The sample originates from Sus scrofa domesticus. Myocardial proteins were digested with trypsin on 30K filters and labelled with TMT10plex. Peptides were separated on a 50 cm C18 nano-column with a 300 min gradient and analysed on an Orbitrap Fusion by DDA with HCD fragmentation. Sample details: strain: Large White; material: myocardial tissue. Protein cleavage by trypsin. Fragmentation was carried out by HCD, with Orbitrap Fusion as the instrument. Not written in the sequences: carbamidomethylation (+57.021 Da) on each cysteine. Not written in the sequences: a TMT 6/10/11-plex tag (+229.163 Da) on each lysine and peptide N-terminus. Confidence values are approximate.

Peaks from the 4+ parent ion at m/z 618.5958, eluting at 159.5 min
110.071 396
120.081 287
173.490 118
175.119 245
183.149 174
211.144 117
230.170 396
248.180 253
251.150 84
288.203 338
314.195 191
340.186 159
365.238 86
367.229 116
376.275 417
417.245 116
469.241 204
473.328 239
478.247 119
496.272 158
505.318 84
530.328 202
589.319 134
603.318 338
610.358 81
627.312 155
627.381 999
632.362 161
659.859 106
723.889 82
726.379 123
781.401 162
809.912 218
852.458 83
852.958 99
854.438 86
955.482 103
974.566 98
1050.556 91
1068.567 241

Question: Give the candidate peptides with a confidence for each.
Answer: HEMVQTLHLQDGLIPLEIR (prob. 99%)

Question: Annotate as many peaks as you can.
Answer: 627.38 -> y5, 230.17 -> tag ion, 110.07 -> imm H, 288.20 -> y2, 603.32 -> b8++, 175.12 -> y1, 1068.57 -> b7, 809.91 -> b12++, 469.24 -> b6-H2O++, 530.33 -> y4, 314.20 -> y5++, 183.15 -> int IP-CO, 781.40 -> b11++, 340.19 -> int PLE, 496.27 -> b2, 627.31 -> b3, 726.38 -> b4, 478.25 -> b6++, 211.14 -> int IP, 417.25 -> y3, 367.23 -> b1, 659.86 -> b9++, 955.48 -> b6, 1050.56 -> b7-H2O, 854.44 -> b5, 251.15 -> int LH, 723.89 -> b10++, 610.36 -> y5-NH3

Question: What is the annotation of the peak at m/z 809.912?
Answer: Ion b12++ is the peak at m/z 809.912: the first 12 residues (HEMVQTLHLQDG), charge 2+.

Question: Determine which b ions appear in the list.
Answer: b1, b2, b3, b4, b5, b6, b7, b8, b9, b10, b11 and b12.

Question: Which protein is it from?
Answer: Methanethiol oxidase (A0A4X1W0Z5), residues 270 to 288 (not unique: other genes encoding it, 12).

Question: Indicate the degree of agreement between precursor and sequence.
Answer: Compared with the calculated m/z (618.5965), the error amounts to -1.1 ppm.